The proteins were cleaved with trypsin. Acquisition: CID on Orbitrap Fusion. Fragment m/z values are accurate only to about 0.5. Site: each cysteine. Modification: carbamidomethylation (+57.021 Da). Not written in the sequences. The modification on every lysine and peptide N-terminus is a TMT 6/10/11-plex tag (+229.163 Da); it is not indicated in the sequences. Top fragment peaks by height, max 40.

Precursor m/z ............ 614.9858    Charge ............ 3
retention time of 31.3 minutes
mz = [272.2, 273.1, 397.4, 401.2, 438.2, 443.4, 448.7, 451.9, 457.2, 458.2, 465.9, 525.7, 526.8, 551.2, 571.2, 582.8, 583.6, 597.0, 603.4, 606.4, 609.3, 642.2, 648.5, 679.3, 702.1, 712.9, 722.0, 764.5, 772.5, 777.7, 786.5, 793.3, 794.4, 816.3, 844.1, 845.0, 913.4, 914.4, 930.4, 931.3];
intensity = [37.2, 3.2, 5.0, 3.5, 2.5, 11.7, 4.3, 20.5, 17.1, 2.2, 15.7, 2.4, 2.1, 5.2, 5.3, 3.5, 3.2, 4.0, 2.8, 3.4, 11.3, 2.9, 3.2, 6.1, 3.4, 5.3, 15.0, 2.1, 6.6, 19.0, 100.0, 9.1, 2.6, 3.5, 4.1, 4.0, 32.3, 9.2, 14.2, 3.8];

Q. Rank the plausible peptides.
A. {"AHLQNHPNATEEPR": 0.99}

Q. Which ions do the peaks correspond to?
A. 272.2 [y2]; 401.2 [y3]; 438.2 [b2]; 457.2 [y8^2+]; 465.9 [b6^2+]; 525.7 [y9^2+]; 571.2 [b8^2+]; 582.8 [y10^2+]; 609.3 [precursor-18^3+]; 679.3 [b4]; 722.0 [b11^2+]; 777.7 [b12-18^2+ or b12-17^2+]; 786.5 [b12^2+]; 793.3 [b5]; 794.4 [b5 isotope]; 816.3 [y7]; 913.4 [y8]; 914.4 [y8 isotope]; 930.4 [b6]; 931.3 [b6 isotope]